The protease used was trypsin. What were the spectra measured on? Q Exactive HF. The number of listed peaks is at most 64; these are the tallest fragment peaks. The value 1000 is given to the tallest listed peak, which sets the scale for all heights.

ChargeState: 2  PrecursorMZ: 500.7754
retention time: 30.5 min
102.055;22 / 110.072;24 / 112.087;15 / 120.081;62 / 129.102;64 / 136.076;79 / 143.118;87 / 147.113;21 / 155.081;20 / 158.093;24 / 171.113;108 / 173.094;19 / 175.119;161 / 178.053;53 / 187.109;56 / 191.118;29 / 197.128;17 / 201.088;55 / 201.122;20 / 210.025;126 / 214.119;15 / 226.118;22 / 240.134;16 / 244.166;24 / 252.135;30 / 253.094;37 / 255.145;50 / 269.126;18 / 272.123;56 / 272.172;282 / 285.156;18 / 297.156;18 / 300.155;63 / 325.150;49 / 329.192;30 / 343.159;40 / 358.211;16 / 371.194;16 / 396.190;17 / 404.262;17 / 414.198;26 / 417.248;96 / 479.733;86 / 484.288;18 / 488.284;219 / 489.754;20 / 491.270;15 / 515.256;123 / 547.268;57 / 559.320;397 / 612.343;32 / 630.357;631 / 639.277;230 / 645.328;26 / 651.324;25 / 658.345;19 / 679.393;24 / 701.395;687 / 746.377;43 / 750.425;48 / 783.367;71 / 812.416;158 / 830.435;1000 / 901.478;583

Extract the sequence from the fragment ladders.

From precursor m/z 500.7754 and charge 2+, the neutral mass comes to 999.536 Da.

We read the y series from the C-terminus, starting from water plus a proton (19.018):
y1 175.119: +156.101 = R
y3 417.248: +242.129 = a gap (could be E + L/I, or K + N, in either order)
y4 488.284: +71.036 = A
y5 559.320: +71.036 = A
y6 630.357: +71.037 = A
y7 701.395: +71.038 = A
y8 830.435: +129.040 = E
y9 901.478: +71.043 = A
Mass difference, last y ion to MH+: 99.07 = V

b ladder from the N-terminus, baseline proton = 1.007:
b2 171.113: +170.106 = a gap (could be A + V, or G + L/I, in either order)
b3 300.155: +129.042 = E
b4 371.194: +71.039 = A

Sequence with mass gaps: VAEAAAA[242.129 Da]R.

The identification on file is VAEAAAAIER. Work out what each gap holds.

242.129 = IE (calculated 242.127)
Total: 999.535 Da calculated, 999.536 Da from the precursor.

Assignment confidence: 0.99
Identified fragments: 102.055 imm E | 112.087 imm R-NH3 | 143.118 a(2) | 158.093 y(1)-NH3 | 171.113 b(2) | 173.094 internal-AE-CO | 175.119 y(1) | 201.088 internal-AE | 214.119 internal-AAA | 272.123 internal-AEA | 285.156 internal-AAAA | 300.155 b(3) | 343.159 internal-AEAA | 371.194 b(4) | 417.248 y(3) | 488.284 y(4) | 559.320 y(5) | 612.343 y(6)-H2O | 630.357 y(6) | 701.395 y(7) | 830.435 y(8) | 901.478 y(9)